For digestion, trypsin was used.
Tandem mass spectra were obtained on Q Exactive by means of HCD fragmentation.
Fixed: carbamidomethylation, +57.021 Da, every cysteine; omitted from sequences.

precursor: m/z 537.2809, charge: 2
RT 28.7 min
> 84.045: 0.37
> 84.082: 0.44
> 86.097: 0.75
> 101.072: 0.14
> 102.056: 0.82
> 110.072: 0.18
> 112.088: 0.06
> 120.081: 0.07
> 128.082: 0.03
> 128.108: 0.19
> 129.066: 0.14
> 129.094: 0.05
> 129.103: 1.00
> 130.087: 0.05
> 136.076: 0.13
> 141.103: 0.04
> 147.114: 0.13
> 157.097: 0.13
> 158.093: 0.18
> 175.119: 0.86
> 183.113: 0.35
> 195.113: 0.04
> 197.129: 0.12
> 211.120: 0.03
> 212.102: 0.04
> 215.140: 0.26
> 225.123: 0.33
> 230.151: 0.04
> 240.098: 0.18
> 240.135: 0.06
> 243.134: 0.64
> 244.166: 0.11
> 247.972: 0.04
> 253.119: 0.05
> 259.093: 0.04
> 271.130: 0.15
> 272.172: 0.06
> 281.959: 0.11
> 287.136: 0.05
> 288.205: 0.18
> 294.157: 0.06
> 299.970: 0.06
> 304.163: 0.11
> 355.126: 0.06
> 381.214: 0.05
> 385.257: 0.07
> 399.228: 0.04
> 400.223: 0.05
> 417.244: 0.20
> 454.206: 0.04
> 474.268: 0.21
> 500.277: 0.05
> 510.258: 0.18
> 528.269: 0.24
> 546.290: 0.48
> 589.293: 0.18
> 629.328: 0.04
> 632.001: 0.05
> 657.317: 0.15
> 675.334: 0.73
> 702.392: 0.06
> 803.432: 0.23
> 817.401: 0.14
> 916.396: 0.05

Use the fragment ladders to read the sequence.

The precursor m/z of 537.2809 at charge 2+ translates to a neutral mass of 1072.547 Da.

The y series is read from the C-terminus and starts from water plus a proton (19.018):
y1 175.119: +156.101 = R
y2 304.163: +129.044 = E
y3 417.244: +113.081 = L/I
y4 546.290: +129.046 = E
y5 675.334: +129.044 = E
What is left from the last y ion to MH+: 398.22 = a gap, not read here

With a proton (1.007) as the starting point, the b ladder from the N-terminus reads:
b2 243.134: +242.127 = perhaps E + L/I, or K + N (order unknown)
b3 399.228: +156.094 = R
b4 528.269: +129.041 = E
b5 657.317: +129.048 = E
Whole peptide (MH+, less water) minus the last b ion: 398.23 = a gap, not read here

Putting the steps together: [gap 242.127]REELER. This is not a full sequence. Read L as L or I.

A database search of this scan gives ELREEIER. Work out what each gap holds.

EL accounts for the 242.127 gap (calc. 242.127).
Total: 1072.551 Da calculated, 1072.547 Da from the precursor.

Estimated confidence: high, 99%
Identified fragments:
84.045,imm E-H2O
86.097,imm L/I
102.056,a1
112.088,imm R-NH3
158.093,y1-NH3
175.119,y1
215.140,a2
225.123,b2-H2O
243.134,b2
259.093,int. EE
287.136,y2-NH3
304.163,y2
399.228,b3
400.223,y3-NH3
417.244,y3
510.258,b4-H2O
528.269,b4
546.290,y4
629.328,a5
657.317,b5
675.334,y5